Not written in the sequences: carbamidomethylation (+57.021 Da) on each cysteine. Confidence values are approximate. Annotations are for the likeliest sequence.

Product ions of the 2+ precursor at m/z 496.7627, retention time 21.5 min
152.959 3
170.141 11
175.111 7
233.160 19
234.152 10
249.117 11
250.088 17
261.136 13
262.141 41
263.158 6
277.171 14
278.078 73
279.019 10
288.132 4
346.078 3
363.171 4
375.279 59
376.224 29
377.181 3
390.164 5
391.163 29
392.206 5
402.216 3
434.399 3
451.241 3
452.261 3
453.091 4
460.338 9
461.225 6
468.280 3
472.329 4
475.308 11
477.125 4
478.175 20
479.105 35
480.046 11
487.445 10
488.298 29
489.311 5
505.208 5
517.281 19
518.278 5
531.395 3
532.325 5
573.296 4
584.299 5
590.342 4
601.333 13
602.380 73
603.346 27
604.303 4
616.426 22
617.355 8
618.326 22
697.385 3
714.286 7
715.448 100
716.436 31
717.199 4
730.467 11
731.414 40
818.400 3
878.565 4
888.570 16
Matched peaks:
y2+: 262.141
y5+: 602.380
y6+: 715.448
b2+: 278.078
b3+: 391.163
b4+: 505.208
b7+: 818.400
a2+: 250.088
a3+: 363.171
Match: NM(+31.99)INIISR - fairly high, 85%
Modified residues: dioxidation on M2
Calculated mass: 991.5121 Da
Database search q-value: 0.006
Protein's organism: Homo sapiens
Order taken from the database: N1-M2

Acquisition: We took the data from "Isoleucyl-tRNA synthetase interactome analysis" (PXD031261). Sample: Homo sapiens. The sample: strain: HEK293T; material: cells (anti-Flag affinity purification eluate); treatment: bait: Flag-tagged IARS1 construct; extract: anti-Flag immunoprecipitation, in-gel trypsin digest. Proteins were subjected to digestion with trypsin. Which instrument? Orbitrap Fusion Lumos.